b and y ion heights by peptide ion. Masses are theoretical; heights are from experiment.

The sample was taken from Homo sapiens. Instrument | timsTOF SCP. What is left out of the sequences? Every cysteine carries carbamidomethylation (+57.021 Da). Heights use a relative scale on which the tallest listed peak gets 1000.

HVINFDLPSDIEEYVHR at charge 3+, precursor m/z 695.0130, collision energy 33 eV
* (237.135; 290) [b2+]
* (312.178; 677) [y2+]
* (350.219; 400) [b3+]
* (411.246; 310) [y3+]
* (464.262; 652) [b4+]
* (468.751; 335) [b8++]
* (473.243; 1000) [y7++]
* (574.273; 510) [y9++]
* (574.310; 568) [y4+]
* (611.330; 897) [b5+]
* (622.799; 916) [y10++]
* (679.341; 142) [y11++]
* (703.352; 232) [y5+]
* (726.357; 394) [b6+]
* (832.395; 703) [y6+]
* (839.441; 419) [b7+]
* (867.410; 452) [y14++]
* (945.479; 497) [y7+]
* (954.960; 387) [b16++]
* (1060.506; 200) [y8+]
* (1138.553; 355) [b10+]
* (1147.538; 168) [y9+]
* (1244.591; 258) [y10+]

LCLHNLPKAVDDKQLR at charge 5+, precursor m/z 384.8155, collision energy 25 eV
* (288.203; 695) [y2+]
* (387.709; 819) [y6++]
* (416.262; 552) [y3+]
* (437.243; 105) [y7++]
* (536.809; 448) [y9++]
* (544.357; 571) [y4+]
* (638.308; 1000) [b5+]
* (659.383; 438) [y5+]
* (774.410; 381) [y6+]
* (873.472; 371) [b15++]
* (873.479; 362) [y7+]

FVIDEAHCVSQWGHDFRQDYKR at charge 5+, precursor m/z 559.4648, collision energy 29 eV
* (433.236; 762) [y6++]
* (466.277; 262) [y3+]
* (506.770; 582) [y7++]
* (564.283; 1000) [y8++]
* (661.323; 402) [y10++]
* (709.363; 418) [y5+]
* (736.835; 844) [b12++]
* (818.392; 549) [y12++]
* (861.908; 639) [y13++]
* (911.443; 410) [y14++]
* (1012.532; 238) [y7+]

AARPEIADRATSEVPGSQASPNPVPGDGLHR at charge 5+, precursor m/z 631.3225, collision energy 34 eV
* (299.183; 280) [b3+]
* (312.178; 192) [y2+]
* (376.196; 538) [y7++]
* (412.717; 570) [b8++]
* (474.257; 411) [y9++]
* (482.283; 280) [y4+]
* (525.278; 421) [b5+]
* (526.286; 304) [b10++]
* (531.278; 360) [y10++]
* (576.810; 234) [b11++]
* (579.804; 262) [y11++]
* (597.310; 248) [y5+]
* (620.326; 416) [b12++]
* (623.320; 266) [y12++]
* (638.362; 173) [b6+]
* (654.332; 327) [y6+]
* (684.847; 486) [b13++]
* (709.399; 252) [b7+]
* (734.381; 556) [b14++]
* (751.385; 1000) [y7+]
* (811.418; 164) [b16++]
* (824.426; 42) [b8+]
* (850.453; 224) [y8+]
* (854.934; 280) [b17++]
* (892.956; 336) [y18++]
* (918.964; 238) [b18++]
* (947.506; 93) [y9+]
* (1152.612; 51) [b11+]

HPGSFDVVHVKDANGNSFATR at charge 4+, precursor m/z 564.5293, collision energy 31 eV
* (235.119; 293) [b2+]
* (247.640; 349) [y4++]
* (276.167; 391) [y2+]
* (292.140; 340) [b3+]
* (347.204; 1000) [y3+]
* (370.672; 242) [b7++]
* (379.172; 219) [b4+]
* (420.206; 479) [b8++]
* (469.228; 298) [y9++]
* (488.735; 372) [b9++]
* (494.272; 260) [y4+]
* (526.241; 256) [b5+]
* (581.304; 521) [y5+]
* (590.789; 326) [y11++]
* (640.323; 321) [y12++]
* (641.268; 525) [b6+]
* (659.831; 293) [b12++]
* (695.347; 367) [y6+]
* (695.349; 135) [b13++]
* (708.853; 354) [y13++]
* (740.336; 256) [b7+]
* (752.369; 112) [y7+]
* (752.371; 409) [b14++]
* (839.405; 335) [b8+]
* (866.411; 256) [y8+]
* (937.449; 135) [y9+]
* (1052.476; 209) [y10+]
* (1180.571; 42) [y11+]

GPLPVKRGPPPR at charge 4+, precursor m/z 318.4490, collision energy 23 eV
* (272.172; 587) [y2+]
* (369.224; 630) [y3+]
* (404.251; 1000) [y7++]
* (502.312; 772) [y9++]
* (523.299; 826) [y5+]

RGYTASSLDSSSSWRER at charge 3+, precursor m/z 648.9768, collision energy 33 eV
* (323.675; 491) [y4++]
* (367.191; 329) [y5++]
* (377.193; 252) [b3+]
* (460.263; 117) [y3+]
* (476.230; 324) [b9++]
* (478.241; 329) [b4+]
* (497.739; 1000) [y8++]
* (549.278; 297) [b5+]
* (555.252; 131) [y9++]
* (611.794; 347) [y10++]
* (636.310; 221) [b6+]
* (646.342; 225) [y4+]
* (650.294; 406) [b13++]
* (655.310; 266) [y11++]
* (698.826; 108) [y12++]
* (723.342; 171) [b7+]
* (734.345; 225) [y13++]
* (820.406; 113) [y6+]
* (836.426; 41) [b8+]
* (866.400; 41) [y15++]
* (885.906; 171) [b16++]
* (894.911; 230) [y16++]
* (907.438; 234) [y7+]
* (951.453; 149) [b9+]
* (994.470; 41) [y8+]
* (1125.517; 189) [b11+]

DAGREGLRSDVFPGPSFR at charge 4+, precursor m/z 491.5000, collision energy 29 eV
* (253.640; 224) [y4++]
* (322.187; 171) [y2+]
* (330.677; 472) [y6++]
* (409.219; 174) [y3+]
* (428.225; 578) [b8++]
* (453.745; 133) [y8++]
* (471.741; 360) [b9++]
* (506.272; 277) [y4+]
* (511.259; 56) [y9++]
* (529.255; 1000) [b10++]
* (563.294; 504) [y5+]
* (578.789; 614) [b11++]
* (586.258; 71) [b6+]
* (652.323; 378) [b12++]
* (660.346; 150) [y6+]
* (689.367; 109) [y12++]
* (699.342; 150) [b7+]
* (729.360; 209) [b14++]
* (807.415; 218) [y7+]
* (860.450; 77) [y15++]

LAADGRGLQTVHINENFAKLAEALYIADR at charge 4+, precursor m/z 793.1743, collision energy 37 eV
* (256.166; 482) [b3+]
* (321.172; 446) [b7++]
* (361.183; 439) [y3+]
* (428.214; 137) [b5+]
* (474.267; 281) [y4+]
* (584.315; 281) [b6+]
* (610.331; 511) [b12++]
* (631.859; 460) [y11++]
* (637.330; 626) [y5+]
* (666.873; 561) [b13++]
* (667.377; 1000) [y12++]
* (723.894; 381) [b14++]
* (750.414; 331) [y6+]
* (754.421; 173) [b8+]
* (788.416; 144) [b15++]
* (821.452; 338) [y7+]
* (845.437; 748) [b16++]
* (862.454; 482) [y15++]
* (882.479; 302) [b9+]
* (918.971; 388) [b17++]
* (919.476; 525) [y16++]
* (950.494; 576) [y8+]
* (954.490; 309) [b18++]
* (976.018; 166) [y17++]
* (983.527; 288) [b10+]
* (1018.537; 281) [b19++]
* (1021.531; 338) [y9+]
* (1044.547; 547) [y18++]
* (1082.595; 72) [b11+]
* (1134.615; 324) [y10+]
* (1219.654; 331) [b12+]

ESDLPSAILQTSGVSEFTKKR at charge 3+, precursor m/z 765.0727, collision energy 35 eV
* (303.214; 118) [y2+]
* (332.109; 505) [b3+]
* (431.309; 108) [y3+]
* (445.193; 333) [b4+]
* (526.298; 376) [y9++]
* (532.357; 258) [y4+]
* (542.246; 446) [b5+]
* (569.814; 393) [y10++]
* (620.338; 344) [y11++]
* (679.425; 269) [y5+]
* (684.367; 1000) [y12++]
* (700.315; 936) [b7+]
* (740.910; 344) [y13++]
* (797.452; 446) [y14++]
* (808.468; 349) [y6+]
* (813.399; 237) [b8+]
* (832.970; 129) [y15++]
* (876.486; 306) [y16++]
* (895.500; 161) [y7+]
* (925.013; 527) [y17++]
* (994.568; 188) [y8+]
* (1039.068; 425) [y19++]
* (1051.589; 54) [y9+]
* (1138.621; 172) [y10+]